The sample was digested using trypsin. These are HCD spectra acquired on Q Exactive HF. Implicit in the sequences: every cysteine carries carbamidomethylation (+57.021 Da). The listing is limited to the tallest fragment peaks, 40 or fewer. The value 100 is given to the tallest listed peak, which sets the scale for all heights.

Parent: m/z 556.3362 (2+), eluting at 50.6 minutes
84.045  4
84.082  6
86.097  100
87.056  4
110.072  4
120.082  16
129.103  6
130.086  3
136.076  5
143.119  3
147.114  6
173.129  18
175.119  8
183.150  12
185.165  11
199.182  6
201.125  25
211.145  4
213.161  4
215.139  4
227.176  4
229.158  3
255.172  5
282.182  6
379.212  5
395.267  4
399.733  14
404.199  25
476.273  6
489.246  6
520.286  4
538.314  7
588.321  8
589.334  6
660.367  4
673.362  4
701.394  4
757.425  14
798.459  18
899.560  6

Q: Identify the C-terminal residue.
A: Residue: lysine (K).

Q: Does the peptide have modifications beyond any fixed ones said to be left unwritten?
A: No reportable modification.

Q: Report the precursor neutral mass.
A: 1110.658 Da, calculated as (m/z − 1.00728) × 2.

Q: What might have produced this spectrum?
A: SIIPLALPCK
Confidence: confident

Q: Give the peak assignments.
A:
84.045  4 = none
84.082  6 = K-NH3 immonium
86.097  100 = L/I immonium
87.056  4 = none
110.072  4 = none
120.082  16 = none
129.103  6 = y1-H2O
130.086  3 = y1-NH3
136.076  5 = none
143.119  3 = none
147.114  6 = y1
173.129  18 = a2
175.119  8 = none
183.150  12 = int IP-CO
185.165  11 = none
199.182  6 = int II-CO
201.125  25 = b2
211.145  4 = int IP
213.161  4 = none
215.139  4 = none
227.176  4 = int II
229.158  3 = none
255.172  5 = none
282.182  6 = int PLA
379.212  5 = none
395.267  4 = int IPLA
399.733  14 = y7(2+)
404.199  25 = y3
476.273  6 = none
489.246  6 = none
520.286  4 = none
538.314  7 = none
588.321  8 = y5
589.334  6 = none
660.367  4 = none
673.362  4 = none
701.394  4 = none
757.425  14 = none
798.459  18 = y7
899.560  6 = none

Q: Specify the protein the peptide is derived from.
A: Tensin-1 (TNS1, Q9HBL0), residues 1662 to 1671.

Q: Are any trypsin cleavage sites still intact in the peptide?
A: None were missed.